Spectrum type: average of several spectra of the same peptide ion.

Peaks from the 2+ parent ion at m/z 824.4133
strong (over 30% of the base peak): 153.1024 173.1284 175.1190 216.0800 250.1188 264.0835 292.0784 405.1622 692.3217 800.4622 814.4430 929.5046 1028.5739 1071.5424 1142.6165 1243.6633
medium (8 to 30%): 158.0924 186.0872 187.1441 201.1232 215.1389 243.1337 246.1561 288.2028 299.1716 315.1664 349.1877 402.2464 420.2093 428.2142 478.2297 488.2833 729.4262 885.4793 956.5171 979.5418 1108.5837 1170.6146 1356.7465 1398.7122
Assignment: C[Carbamidomethyl]MITNVEAQLAEIR
Match probability: 99%
Molecular formula: C68H118N20O23S2; Bond coverage: 10 of 13
Explained peaks:
- y1, 175.1190
- y2, 288.2028
- y4, 488.2833
- y6, 729.4262
- y7, 800.4622
- y8, 929.5046
- y9, 1028.5739
- y10, 1142.6165
- y11, 1243.6633
- y12, 1356.7465
- b2, 292.0784
- b3, 405.1622
- y1-17, 158.0924
- a2, 264.0835
- internal IT-28, 187.1441
- internal IT, 215.1389
- internal EI, 243.1337
- internal TNV, 315.1664
- internal VEAQ, 428.2142

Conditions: Organism(s): Homo sapiens. The fragmentation method was HCD.